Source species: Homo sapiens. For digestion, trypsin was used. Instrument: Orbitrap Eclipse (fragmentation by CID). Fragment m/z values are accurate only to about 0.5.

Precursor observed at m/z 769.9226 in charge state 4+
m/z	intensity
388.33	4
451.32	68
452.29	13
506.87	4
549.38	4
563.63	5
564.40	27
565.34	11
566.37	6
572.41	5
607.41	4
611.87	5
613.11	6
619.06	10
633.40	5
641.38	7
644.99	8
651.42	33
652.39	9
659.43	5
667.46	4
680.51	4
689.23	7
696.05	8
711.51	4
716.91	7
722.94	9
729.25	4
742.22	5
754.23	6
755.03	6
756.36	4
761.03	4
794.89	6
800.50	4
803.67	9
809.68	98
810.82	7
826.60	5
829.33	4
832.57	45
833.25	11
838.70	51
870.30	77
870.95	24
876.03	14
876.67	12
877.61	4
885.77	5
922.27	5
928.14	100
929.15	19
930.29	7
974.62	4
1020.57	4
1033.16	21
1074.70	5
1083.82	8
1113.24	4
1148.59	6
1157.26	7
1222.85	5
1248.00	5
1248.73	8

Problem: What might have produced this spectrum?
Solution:
* [TMTpro]-FSNDDSSSYDK[TMTpro]PITFLSLK[TMTpro]: 99%

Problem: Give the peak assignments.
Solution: 451.32 [y(1)]; 564.40 [y(2)]; 565.34 [y(2) M+1]; 633.40 [y(3)-H2O]; 651.42 [y(3)]; 652.39 [y(3) M+1]; 876.03 [y(18)+++]; 876.67 [y(10)-H2O++]; 885.77 [y(10)++]; 928.14 [b(11)++]; 1033.16 [b(13)++]; 1157.26 [b(15)++]; 1222.85 [y(8)]

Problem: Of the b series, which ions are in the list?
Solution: b11, b13 and b15.

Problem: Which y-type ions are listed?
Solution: y1, y2, y3, y8, y10 and y18.

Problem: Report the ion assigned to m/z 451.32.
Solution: The annotation at m/z 451.32 is y(1), which stands for the last residue (K), charge 1+.